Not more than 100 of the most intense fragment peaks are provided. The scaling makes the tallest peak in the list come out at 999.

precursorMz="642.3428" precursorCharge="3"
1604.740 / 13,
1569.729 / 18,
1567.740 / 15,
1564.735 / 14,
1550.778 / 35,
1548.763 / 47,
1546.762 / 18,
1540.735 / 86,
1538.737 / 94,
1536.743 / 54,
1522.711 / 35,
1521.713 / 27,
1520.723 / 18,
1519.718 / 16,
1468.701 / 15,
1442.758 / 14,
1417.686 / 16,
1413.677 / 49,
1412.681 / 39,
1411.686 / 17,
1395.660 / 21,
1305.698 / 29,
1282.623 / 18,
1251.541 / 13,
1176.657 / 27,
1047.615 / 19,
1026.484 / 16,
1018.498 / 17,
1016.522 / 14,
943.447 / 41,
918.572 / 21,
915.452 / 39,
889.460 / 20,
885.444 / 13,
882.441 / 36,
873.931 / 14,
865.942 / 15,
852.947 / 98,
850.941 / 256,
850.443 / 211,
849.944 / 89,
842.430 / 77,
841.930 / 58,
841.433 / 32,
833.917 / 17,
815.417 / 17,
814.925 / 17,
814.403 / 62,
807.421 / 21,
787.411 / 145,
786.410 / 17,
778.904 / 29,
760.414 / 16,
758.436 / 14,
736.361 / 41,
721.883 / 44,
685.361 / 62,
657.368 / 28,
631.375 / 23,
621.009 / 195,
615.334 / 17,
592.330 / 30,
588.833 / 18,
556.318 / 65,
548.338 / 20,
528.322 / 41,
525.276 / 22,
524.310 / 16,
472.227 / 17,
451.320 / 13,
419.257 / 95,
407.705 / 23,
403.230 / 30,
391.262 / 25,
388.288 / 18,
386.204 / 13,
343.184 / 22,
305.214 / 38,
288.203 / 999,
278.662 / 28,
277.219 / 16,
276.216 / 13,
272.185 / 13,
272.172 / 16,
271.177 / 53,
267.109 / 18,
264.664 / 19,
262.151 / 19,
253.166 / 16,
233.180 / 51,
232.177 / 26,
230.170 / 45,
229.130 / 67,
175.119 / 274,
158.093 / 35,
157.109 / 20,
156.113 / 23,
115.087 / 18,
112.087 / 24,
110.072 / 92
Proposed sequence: (tmtpro)-NHEEEM(ox)K(tmtpro)DLR
Reliability: almost certain
Chemical formula: C68[13C]14H135N19[15N]4O27S; Bonds covered: 8 of 9; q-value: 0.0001; From protein: Keratin, type I cytoskeletal 10 (KRT10, P13645); Residues: 286-295; Organism: Homo sapiens; Measured neutral mass: 1924.007 Da; Order not shown by the fragments: M6-K7
Annotation: 288.203 (y2), 175.119 (y1), 621.009 (parent-CH4SO+++), 419.257 (b1), 110.072 (immonium H), 556.318 (b2), 814.403 (b4), 685.361 (b3), 271.177 (y2-NH3), 528.322 (a2), 943.447 (b5), 915.452 (a5), 305.214 (cleaved tag), 158.093 (y1-NH3), 403.230 (y3), 1305.698 (y8-CH4SO), 278.662 (b2++), 657.368 (a3), 1176.657 (y7-CH4SO), 391.262 (a1), 112.087 (immonium R-NH3), 407.705 (b4++), 343.184 (b3++), 918.572 (y5-CH4SO), 157.109 (y1-H2O), 548.338 (int(K(tmtpro)D)), 1047.615 (y6-CH4SO), 267.109 (int(HE)), 786.410 (a4), 472.227 (b5++), 1026.484 (b6-CH4SO), 1442.758 (y9-CH4SO), 386.204 (y3-NH3)

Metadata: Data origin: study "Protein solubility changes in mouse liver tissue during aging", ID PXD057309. Origin (species): Mus musculus. Sample conditions: run type: fraction series; material: liver; fraction: 15. Digested with trypsin. Mass spectrometer: Orbitrap Exploris 480. Fragmentation method: HCD.